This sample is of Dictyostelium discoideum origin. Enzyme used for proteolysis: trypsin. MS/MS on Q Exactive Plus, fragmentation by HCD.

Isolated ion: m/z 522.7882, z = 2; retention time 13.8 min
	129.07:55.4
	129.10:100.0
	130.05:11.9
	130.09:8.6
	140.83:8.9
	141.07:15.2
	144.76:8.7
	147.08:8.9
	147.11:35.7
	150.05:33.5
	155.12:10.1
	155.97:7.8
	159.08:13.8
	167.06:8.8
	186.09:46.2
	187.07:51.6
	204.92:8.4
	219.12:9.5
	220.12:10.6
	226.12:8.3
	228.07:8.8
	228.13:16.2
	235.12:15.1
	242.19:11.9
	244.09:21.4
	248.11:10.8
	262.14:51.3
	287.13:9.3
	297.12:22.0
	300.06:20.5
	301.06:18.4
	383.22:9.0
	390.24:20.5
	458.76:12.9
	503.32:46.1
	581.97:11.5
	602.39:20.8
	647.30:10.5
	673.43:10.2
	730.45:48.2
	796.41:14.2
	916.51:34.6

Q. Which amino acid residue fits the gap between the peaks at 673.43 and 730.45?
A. The distance between the peaks is 57.02, which fits the residue mass of glycine (G), 57.02.

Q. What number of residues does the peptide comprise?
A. The peptide has 11 residues.

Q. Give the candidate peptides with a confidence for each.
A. GAGEGAVLKDK
Match confidence: high, 99%

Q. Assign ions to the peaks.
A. 147.11 (y1 +K), 262.14 (y2 +D), 390.24 (y3 +K), 503.32 (y4 +L), 602.39 (y5 +V), 673.43 (y6 +A), 730.45 (y7 +G), 916.51 (y9 +GE), 458.76 (y9²⁺), 129.07 (b2 +GA), 186.09 (b3 +G), 129.10 (y1-H2O), 130.09 (y1-NH3), 297.12 (b4-H2O), 383.22 (b9-H2O²⁺), 159.08 (int. GE-CO), 187.07 (int. GE), 228.13 (int. GAV), 242.19 (int. LK), 244.09 (int. GEG)

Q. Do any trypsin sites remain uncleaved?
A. The missed-cleavage count is 1, with no cut after K9.